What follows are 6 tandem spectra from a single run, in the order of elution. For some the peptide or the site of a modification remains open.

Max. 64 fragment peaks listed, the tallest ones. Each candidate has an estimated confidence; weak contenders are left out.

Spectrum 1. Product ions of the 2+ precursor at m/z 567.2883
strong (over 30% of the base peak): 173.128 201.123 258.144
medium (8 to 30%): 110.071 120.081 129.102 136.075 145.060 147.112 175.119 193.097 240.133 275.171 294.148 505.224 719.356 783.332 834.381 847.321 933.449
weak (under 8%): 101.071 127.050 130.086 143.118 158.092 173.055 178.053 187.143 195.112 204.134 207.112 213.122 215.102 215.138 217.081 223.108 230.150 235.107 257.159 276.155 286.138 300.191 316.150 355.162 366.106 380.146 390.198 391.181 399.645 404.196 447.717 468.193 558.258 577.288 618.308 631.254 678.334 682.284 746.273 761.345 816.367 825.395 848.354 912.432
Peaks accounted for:
- a2, 173.128
- y2-17, 258.144
- b2, 201.123
- y4, 505.224
- y8, 933.449
- y7, 834.381
- y1-18, 129.102
- y6, 719.356
- y1, 147.112
- y2, 275.171
- y5, 618.308
- Imm-Q, 101.071
- y1-17, 130.086
- y2-18, 257.159
- y3, 390.198
- int. DT, 217.081
- y7-18, 816.367
- int. VD, 215.102
- int. TI, 215.138
- int. TI-28, 187.143
- int. VDT, 316.150
- b3, 300.191
First choice: SLVDTIN(deam)DQK
Posterior probability: 85%
Competing matches: SLVDTINDQ(deam)K (10%)
Modified residues: deamidation on N7; Calculated monoisotopic mass: 1132.5612 Da; Bond coverage: 8 of 9; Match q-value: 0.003; Protein: Probable malate dehydrogenase 2, mitochondrial (mdhB, Q54D04); Location: 225-234; Observed mass: 1132.562 Da

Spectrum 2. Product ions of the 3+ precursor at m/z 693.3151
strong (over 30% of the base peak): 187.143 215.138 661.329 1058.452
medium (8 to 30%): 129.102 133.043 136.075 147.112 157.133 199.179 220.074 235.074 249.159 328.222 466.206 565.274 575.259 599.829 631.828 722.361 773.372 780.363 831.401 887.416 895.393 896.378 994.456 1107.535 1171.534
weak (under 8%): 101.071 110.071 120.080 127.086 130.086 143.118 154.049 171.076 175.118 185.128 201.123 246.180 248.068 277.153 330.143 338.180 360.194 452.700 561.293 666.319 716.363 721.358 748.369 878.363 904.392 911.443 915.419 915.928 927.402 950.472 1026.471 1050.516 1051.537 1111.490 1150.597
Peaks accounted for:
- Imm-Y, 136.075
- y7, 773.372
- a1, 133.043
- y8, 887.416
- a2, 220.074
- y1, 175.118
- y17^2, 915.928
- y5, 561.293
- y14^2, 748.369
- Imm-H, 110.071
- b2, 248.068
First choice: C(cam)SGN(deam)YATIVSHNPDEGVTR
Posterior probability: 70%
Observed mass: 2076.923 Da

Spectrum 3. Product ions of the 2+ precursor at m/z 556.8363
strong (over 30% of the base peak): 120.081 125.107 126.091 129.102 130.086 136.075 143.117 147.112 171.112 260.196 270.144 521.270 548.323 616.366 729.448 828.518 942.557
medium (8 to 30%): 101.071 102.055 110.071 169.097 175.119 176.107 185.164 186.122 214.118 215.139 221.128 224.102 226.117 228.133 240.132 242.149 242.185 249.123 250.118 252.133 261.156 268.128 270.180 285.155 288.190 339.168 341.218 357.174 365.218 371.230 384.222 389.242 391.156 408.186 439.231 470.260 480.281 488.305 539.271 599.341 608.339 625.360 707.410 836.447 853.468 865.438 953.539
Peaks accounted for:
- y1, 147.112
- precursor-17^2, 548.323
- y1-18, 129.102
- y2, 260.196
- y6, 729.448
- y1-17, 130.086
- y8, 942.557
- b1, 171.112
- y7, 828.518
- y5, 616.366
- a1, 143.117
- y2-18, 242.185
- b7-17, 836.447
- b3, 384.222
- int. NV-28, 186.122
- b2, 285.155
- b5-17, 608.339
- Imm-E, 102.055
- b6-17, 707.410
- y4, 488.305
- int. QVE, 357.174
- b2-17, 268.128
- Imm-Q, 101.071
- b4-17, 480.281
- int. NV, 214.118
- int. IQ, 242.149
- int. QV, 228.133
- y5-17, 599.341
- y3-18, 371.230
- int. VIQ, 341.218
- y3, 389.242
- int. IQVE, 470.260
- b7, 853.468
- b5, 625.360
First choice: (ac)-KNVIQVELK
Posterior probability: 90%
Modified residues: acetylation on the N-terminus; Calculated monoisotopic mass: 1111.6601 Da; Bond coverage: 8 of 8; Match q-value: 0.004; Protein: Uncharacterized protein DDB_G0288133 (DDB_G0288133, Q54JD4); Location: 224-232; Observed mass: 1111.658 Da

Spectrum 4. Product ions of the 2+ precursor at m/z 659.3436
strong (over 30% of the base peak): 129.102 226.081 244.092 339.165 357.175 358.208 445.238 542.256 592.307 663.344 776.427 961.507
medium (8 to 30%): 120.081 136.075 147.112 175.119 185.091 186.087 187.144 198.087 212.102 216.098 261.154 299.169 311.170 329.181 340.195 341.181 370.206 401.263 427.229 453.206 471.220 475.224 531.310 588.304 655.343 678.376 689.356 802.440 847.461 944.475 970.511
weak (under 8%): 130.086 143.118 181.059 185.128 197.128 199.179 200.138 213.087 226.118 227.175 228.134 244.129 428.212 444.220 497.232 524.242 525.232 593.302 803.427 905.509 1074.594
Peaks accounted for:
- y3, 358.208
- b2, 244.092
- y9, 961.507
- y4, 445.238
- b5, 542.256
- y6, 663.344
- b3, 357.175
- b3-18, 339.165
- y7, 776.427
- b2-18, 226.081
- y5, 592.307
- y1-18, 129.102
- a2, 216.098
- Imm-F, 120.081
- y8, 847.461
- b4, 471.220
- a3, 329.181
- b4-18, 453.206
- y2, 261.154
- y1, 147.112
- int. INA, 299.169
- int. PN, 212.102
- y3-17, 341.181
- b6, 655.343
- y3-18, 340.195
- y9-17, 944.475
- int. NALA, 370.206
- int. NA, 186.087
- y4-18, 427.229
- int. SP, 185.091
- int. IN, 228.134
- y2-17, 244.129
- b5-18, 524.242
- y1-17, 130.086
- int. IN-28, 200.138
- y4-17, 428.212
- b5-17, 525.232
- y10, 1074.594
- int. AL, 185.128
First choice: (fo)-NTINALAFSPNK
Posterior probability: 90%
Modified residues: formylation on the N-terminus; Calculated monoisotopic mass: 1316.6725 Da; Bond coverage: 10 of 11; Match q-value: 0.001; Protein: Small ribosomal subunit protein RACK1 (gpbB, P46800); Location: 240-251; Observed mass: 1316.673 Da

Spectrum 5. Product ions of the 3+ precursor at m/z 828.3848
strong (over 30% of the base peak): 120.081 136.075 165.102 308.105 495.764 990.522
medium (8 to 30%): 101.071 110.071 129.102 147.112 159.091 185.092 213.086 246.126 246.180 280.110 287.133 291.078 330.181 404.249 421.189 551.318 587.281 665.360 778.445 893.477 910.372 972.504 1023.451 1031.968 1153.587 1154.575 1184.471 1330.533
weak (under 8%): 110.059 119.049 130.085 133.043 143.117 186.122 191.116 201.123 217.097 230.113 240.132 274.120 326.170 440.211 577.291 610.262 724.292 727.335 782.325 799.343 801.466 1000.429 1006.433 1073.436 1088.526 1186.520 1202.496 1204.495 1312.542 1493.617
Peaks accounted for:
- y9, 990.522
- Imm-F, 120.081
- b2, 308.105
- Imm-Y, 136.075
- y9^2, 495.764
- y7, 778.445
- int. PD, 213.086
- y8, 893.477
- y4, 404.249
- y5, 551.318
- y10, 1153.587
- y6, 665.360
- b3, 421.189
- y1, 147.112
- y1-18, 129.102
- Imm-W, 159.091
- a2, 280.110
- int. C(cam)I-28, 246.126
- Imm-Q, 101.071
- int. PD-28, 185.092
- Imm-H, 110.071
- y18^2, 1031.968
- int. PDINF, 587.281
- y2, 246.180
- y9-18, 972.504
- int. TQ, 230.113
- Imm-C(cam), 133.043
- b10, 1202.496
- int. PDI, 326.170
- b12, 1493.617
- y10^2, 577.291
- y1-17, 130.085
- int. TV, 201.123
- int. C(cam)I, 274.120
- b11-18, 1312.542
- int. PDIN, 440.211
- y19^2, 1088.526
First choice: FC(cam)IWGNHS(fo)ATQYPDINFGTVK
Posterior probability: 60%
Competing matches: FC(cam)IWGNHSAT(fo)QYPDINFGTVK (25%)
Protein: Probable malate dehydrogenase 2, mitochondrial (mdhB, Q54D04); Location: 202-222; Observed mass: 2482.133 Da

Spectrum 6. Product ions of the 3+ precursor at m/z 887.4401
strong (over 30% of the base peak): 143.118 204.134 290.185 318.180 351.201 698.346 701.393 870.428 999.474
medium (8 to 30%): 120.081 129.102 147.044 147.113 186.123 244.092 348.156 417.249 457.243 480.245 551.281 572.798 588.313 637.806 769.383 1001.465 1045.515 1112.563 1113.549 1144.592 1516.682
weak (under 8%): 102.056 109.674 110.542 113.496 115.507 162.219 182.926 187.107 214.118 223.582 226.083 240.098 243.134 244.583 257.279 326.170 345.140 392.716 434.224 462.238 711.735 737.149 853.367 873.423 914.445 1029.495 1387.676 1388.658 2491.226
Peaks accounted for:
- a2, 290.185
- a1, 143.118
- y9, 999.474
- b2, 318.180
- b6, 701.393
- y3, 351.201
- y6, 698.346
- y8, 870.428
- y2, 204.134
- y7, 769.383
- Imm-F, 120.081
- y5, 551.281
- b10, 1144.592
- y10, 1112.563
- b5, 588.313
- y4, 480.245
- b3, 417.249
- b9, 1045.515
- y1-18, 129.102
- y2-18, 186.123
- int. FAE, 348.156
- int. EN, 244.092
- y1, 147.113
- y4-18, 462.238
- y13, 1387.676
- y2-17, 187.107
- Imm-E, 102.056
- b8-17, 914.445
- int. TEN, 345.140
- int. NV, 214.118
- int. EN-18, 226.083
- int. LE, 243.134
First choice: (cam)-IFVGNLTENVESSTLETAFAEFGK
Posterior probability: 65%
Observed mass: 2659.298 Da

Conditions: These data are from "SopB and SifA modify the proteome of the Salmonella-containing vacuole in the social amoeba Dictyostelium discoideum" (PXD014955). Organisms in this study: Dictyostelium discoideum and Salmonella enterica subsp. enterica serovar Typhimurium str. 14028S. Experimental condition: fraction: gel slice 7. The proteins had been digested by trypsin. Instrument: Q Exactive, HCD.